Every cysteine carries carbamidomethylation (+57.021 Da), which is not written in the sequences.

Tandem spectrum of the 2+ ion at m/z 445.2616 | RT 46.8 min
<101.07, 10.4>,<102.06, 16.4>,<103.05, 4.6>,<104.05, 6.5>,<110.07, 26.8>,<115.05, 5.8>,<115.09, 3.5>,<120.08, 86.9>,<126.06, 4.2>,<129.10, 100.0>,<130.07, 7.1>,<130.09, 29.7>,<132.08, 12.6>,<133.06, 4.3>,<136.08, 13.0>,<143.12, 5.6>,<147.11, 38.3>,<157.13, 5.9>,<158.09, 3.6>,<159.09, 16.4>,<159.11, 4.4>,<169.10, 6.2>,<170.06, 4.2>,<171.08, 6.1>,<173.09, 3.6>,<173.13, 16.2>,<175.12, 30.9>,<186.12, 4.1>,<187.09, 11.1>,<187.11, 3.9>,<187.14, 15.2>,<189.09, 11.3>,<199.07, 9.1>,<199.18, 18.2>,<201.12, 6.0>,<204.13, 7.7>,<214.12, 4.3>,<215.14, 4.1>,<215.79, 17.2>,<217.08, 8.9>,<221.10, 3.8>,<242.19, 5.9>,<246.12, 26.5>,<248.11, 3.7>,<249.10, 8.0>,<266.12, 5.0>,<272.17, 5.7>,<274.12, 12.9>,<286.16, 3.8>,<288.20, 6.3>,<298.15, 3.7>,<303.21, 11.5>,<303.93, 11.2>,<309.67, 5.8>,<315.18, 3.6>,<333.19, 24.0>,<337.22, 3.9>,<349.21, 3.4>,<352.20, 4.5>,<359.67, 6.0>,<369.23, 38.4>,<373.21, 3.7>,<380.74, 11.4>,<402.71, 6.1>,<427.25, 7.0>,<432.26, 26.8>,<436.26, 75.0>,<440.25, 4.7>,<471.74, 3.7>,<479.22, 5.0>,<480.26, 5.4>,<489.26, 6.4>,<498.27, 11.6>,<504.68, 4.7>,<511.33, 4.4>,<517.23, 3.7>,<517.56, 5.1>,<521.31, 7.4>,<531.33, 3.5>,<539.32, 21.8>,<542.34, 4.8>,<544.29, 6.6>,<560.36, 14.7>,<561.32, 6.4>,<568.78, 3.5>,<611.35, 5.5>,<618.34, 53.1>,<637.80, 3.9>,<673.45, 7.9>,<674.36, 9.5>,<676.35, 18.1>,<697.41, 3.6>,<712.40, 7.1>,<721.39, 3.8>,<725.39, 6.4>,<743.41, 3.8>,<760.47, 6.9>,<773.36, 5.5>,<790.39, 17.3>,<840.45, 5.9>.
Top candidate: ESLKVWK (prob. 99%)
Molecular formula: C42H68N10O11
Error: +2.0 ppm
Backbone bonds with an ion: 6 of 6
Source protein: FAS-associated death domain protein (Fadd, Q61160)
Organism: Mus musculus
Order taken from the database: none
Peak annotations: 147.11 = y1 | 333.19 = y2 | 432.26 = y3 | 560.36 = y4 | 337.22 = y5++ | 760.47 = y6 | 380.74 = y6++ | 217.08 = b2 | 743.41 = b6 | 129.10 = y1-H2O | 130.09 = y1-NH3 | 272.17 = y4-NH3++ | 199.07 = b2-H2O | 440.25 = b4-H2O | 539.32 = b5-H2O | 725.39 = b6-H2O | 102.06 = a1 | 189.09 = a2 | 436.26 = p-H2O++ | 159.09 = imm. W

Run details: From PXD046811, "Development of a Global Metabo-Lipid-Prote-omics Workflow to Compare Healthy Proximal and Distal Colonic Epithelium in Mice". The sample under study is from Mus musculus. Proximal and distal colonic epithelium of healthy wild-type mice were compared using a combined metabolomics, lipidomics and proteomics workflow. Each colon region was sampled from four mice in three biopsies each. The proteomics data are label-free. Sample details: genotype: wild type; health: healthy. Digest: trypsin. The peptide ions were fragmented by HCD; the mass spectrometer was Q Exactive HF-X.